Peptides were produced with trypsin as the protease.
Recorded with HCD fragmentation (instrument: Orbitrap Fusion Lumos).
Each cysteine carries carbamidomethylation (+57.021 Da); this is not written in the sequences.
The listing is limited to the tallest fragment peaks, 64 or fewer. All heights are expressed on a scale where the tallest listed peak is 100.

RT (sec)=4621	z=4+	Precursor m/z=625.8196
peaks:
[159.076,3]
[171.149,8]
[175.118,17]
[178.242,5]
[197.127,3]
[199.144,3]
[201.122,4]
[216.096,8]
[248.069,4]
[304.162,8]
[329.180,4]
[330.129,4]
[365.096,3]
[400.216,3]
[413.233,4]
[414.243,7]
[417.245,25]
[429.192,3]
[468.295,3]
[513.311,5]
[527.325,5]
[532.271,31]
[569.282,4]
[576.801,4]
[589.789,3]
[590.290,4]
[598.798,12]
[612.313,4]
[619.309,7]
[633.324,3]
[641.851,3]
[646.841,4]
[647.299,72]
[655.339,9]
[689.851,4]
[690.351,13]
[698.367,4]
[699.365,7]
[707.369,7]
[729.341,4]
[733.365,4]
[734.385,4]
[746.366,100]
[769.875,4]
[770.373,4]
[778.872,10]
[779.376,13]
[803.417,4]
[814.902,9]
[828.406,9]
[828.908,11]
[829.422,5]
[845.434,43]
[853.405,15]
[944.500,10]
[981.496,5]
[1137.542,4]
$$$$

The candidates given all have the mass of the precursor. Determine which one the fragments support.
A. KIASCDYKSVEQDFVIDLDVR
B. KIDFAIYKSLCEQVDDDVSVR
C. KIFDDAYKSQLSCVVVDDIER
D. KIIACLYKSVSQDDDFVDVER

Option C.

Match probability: 90%
Peak assignments: 175.118 = y1, 304.162 = y2, 417.245 = y3, 532.271 = y4, 647.299 = y5, 746.366 = y6, 845.434 = y7, 944.500 = y8, 619.309 = b5, 690.351 = b6, 853.405 = b7, 981.496 = b8, 598.798 = b10(2+), 655.339 = b11(2+), 778.872 = b13(2+), 828.406 = b14(2+), 400.216 = y3-NH3, 729.341 = y6-NH3, 589.789 = b10-H2O(2+), 590.290 = b10-NH3(2+), 689.851 = b12-H2O(2+), 171.149 = int VV-CO, 199.144 = int VV, 201.122 = int LS, 216.096 = int SQ, 248.069 = int SC, 329.180 = int SQL, 330.129 = int VDD, 779.376 = b13(2+) M+1, 828.908 = b14(2+) M+1